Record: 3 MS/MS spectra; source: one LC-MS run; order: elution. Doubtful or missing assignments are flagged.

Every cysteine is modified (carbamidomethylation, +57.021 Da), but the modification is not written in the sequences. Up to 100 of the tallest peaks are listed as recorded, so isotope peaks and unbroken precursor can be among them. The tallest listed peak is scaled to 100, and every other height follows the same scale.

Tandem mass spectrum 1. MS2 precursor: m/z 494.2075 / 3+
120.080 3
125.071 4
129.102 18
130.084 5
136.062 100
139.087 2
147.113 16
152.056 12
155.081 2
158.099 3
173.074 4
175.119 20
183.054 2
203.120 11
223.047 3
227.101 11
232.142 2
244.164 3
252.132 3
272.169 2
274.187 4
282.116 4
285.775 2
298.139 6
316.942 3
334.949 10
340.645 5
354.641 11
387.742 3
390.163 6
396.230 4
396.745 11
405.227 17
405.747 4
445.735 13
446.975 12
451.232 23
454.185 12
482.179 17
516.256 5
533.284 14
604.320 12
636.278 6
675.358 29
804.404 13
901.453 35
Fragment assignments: 175.119 y1 | 274.187 y2 | 405.227 y3 | 203.120 y3^2+ | 533.284 y4 | 604.320 y5 | 675.358 y6 | 804.404 y7 | 901.453 y8 | 451.232 y8^2+ | 516.256 y4-NH3 | 482.179 b5-H3PO4 | 354.641 b7-H3PO4^2+ | 390.163 b8-H3PO4^2+ | 227.101 internal PE | 298.139 internal PEA
First choice: SMS[Phospho]GHPEAAQMVR [0.50] / S[Phospho]MSGHPEAAQMVR [0.45]
Too few site-determining ions to place the modification firmly.

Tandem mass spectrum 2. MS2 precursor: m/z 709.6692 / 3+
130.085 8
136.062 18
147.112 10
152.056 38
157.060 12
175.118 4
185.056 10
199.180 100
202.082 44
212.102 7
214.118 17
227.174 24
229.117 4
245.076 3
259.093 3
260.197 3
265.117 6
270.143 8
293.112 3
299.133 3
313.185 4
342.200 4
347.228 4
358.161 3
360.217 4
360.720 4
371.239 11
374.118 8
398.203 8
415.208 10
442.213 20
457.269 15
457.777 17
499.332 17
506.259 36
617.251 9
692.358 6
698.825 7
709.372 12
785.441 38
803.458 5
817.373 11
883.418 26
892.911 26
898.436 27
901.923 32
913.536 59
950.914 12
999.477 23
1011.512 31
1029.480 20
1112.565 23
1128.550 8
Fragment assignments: 147.112 y1 | 260.197 y2 | 347.228 y3 | 692.358 y7 | 698.825 y13^2+ | 950.914 y19^2+ | 227.174 b2 | 342.200 b3 | 130.085 y1-NH3 | 898.436 y9-H3PO4 | 999.477 y10-H3PO4 | 1112.565 y11-H3PO4 | 901.923 y19-H3PO4^2+ | 199.180 a2
First choice: LIDSSGSASVLTHS[Phospho]SSGNSLK [0.75] / LIDSSGSASVLTHSS[Phospho]SGNSLK [0.10] / LIDSSGSASVLT[Phospho]HSSSGNSLK [0.10] / LIDSSGSASVLTHSSS[Phospho]GNSLK [0.05]
Too few site-determining ions to place the modification firmly.

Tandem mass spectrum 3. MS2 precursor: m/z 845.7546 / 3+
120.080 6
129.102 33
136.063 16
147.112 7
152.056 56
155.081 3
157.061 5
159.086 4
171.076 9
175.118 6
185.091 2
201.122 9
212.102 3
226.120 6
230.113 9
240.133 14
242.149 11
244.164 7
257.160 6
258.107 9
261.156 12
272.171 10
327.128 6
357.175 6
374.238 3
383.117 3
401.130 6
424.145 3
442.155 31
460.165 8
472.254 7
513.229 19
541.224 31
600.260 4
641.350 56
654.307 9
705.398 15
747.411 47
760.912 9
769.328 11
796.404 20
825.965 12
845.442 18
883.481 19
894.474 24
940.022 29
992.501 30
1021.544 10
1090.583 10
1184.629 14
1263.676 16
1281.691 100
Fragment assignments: 147.112 y1 | 261.156 y2 | 374.238 y3 | 1184.629 y10 | 1281.691 y11 | 641.350 y11^2+ | 705.398 y12^2+ | 825.965 y14^2+ | 883.481 y15^2+ | 940.022 y16^2+ | 1090.583 y19^2+ | 129.102 y1-H2O | 1263.676 y11-H2O | 760.912 y13-NH3^2+ | 157.061 b2-H3PO4 | 258.107 b3-H3PO4 | 460.165 b5-H3PO4 | 201.122 internal LS | 212.102 internal QT-H2O | 230.113 internal QT | 242.149 internal IQ | 257.160 internal QK | 357.175 internal DIQ | 120.080 imm(F)
First choice: S[Phospho]STSDVLDIQKPPLSHQTFLNK [0.55] / SS[Phospho]TSDVLDIQKPPLSHQTFLNK [0.40]
Too few site-determining ions to place the modification firmly.

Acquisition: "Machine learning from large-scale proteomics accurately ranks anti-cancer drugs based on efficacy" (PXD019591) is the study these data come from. The sample comes from Homo sapiens. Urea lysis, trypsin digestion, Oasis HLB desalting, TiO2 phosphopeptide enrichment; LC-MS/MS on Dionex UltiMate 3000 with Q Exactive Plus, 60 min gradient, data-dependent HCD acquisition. Recorded for this sample: material: cancer cell line. Proteolytic enzyme: trypsin. Analysis was carried out on Q Exactive Plus.